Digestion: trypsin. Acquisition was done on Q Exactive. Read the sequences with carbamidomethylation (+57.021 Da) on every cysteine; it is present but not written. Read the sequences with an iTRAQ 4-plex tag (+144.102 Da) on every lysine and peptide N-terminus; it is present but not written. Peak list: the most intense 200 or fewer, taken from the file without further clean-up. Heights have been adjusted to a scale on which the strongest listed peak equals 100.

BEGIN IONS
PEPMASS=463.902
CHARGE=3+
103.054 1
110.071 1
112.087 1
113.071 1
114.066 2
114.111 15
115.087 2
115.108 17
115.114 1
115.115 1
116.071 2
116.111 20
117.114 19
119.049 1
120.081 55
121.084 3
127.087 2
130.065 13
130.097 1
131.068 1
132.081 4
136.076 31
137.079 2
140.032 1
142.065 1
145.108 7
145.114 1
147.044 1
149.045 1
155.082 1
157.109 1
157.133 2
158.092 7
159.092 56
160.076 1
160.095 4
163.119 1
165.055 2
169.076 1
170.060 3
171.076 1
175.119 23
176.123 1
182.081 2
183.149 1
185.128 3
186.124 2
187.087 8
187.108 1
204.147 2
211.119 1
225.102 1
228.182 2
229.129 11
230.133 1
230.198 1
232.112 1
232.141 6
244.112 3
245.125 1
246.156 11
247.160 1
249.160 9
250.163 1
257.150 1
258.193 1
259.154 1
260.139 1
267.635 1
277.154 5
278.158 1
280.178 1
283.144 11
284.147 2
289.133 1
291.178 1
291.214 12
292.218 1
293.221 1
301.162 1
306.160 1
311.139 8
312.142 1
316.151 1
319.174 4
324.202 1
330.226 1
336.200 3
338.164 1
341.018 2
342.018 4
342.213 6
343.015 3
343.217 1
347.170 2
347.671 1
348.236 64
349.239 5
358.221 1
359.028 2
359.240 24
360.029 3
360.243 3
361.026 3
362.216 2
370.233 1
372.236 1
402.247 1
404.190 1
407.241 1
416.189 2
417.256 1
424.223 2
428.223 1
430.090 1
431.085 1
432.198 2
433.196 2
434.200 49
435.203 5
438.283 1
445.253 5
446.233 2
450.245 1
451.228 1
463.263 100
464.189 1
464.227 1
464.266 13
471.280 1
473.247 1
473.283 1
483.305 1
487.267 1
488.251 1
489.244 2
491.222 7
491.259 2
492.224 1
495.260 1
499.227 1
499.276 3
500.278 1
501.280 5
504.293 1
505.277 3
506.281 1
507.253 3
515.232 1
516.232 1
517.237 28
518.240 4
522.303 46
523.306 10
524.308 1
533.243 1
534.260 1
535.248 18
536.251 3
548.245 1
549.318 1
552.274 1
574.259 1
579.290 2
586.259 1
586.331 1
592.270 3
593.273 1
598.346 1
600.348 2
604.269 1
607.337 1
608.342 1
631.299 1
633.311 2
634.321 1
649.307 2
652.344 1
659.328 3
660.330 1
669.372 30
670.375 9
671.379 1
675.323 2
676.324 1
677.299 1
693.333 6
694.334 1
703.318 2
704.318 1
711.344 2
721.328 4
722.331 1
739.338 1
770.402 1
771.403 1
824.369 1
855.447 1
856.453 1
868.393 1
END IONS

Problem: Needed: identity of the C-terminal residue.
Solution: R, arginine.

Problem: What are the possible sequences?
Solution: SSDTWFYLAR
Confidence: near certain

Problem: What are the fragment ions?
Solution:
175.119: y1
246.156: y2
359.240: y3
522.303: y4
669.372: y5
855.447: y6
232.141: b1
319.174: b2
434.200: b3
535.248: b4
721.328: b5
868.393: b6
157.109: y1-H2O
158.092: y1-NH3
229.129: y2-NH3
342.213: y3-NH3
504.293: y4-H2O
505.277: y4-NH3
652.344: y5-NH3
301.162: b2-H2O
416.189: b3-H2O
517.237: b4-H2O
703.318: b5-H2O
204.147: a1
291.178: a2
507.253: a4
693.333: a5
157.133: internal-LA-CO
185.128: internal-LA
249.160: internal-YL-CO
277.154: internal-YL
283.144: internal-FY-CO
311.139: internal-FY
424.223: internal-FYL
435.203: internal-TWF
495.260: internal-FYLA
112.087: immonium R-NH3
120.081: immonium F
136.076: immonium Y
159.092: immonium W
145.108: intact tag
114.111: tag reporter
115.108: tag reporter
115.114: tag reporter
115.115: tag reporter
116.111: tag reporter
117.114: tag reporter
121.084: immonium F iso1
137.079: immonium Y iso1
160.095: immonium W iso1
176.123: y1 iso1
230.133: y2-NH3 iso1
247.160: y2 iso1
250.163: internal-YL-CO iso1
278.158: internal-YL iso1
284.147: internal-FY-CO iso1
312.142: internal-FY iso1
343.217: y3-NH3 iso1
360.243: y3 iso1
506.281: y4-NH3 iso1
518.240: b4-H2O iso1
523.306: y4 iso1
524.308: y4 iso2
536.251: b4 iso1
670.375: y5 iso1
671.379: y5 iso2
694.334: a5 iso1
704.318: b5-H2O iso1
722.331: b5 iso1
856.453: y6 iso1

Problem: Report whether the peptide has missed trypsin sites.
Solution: No.

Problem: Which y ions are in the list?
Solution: y1, y2, y3, y4, y5 and y6.

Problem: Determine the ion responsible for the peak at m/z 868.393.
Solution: What appears at m/z 868.393 is b6, namely the first 6 residues (SSDTWF), charge 1+.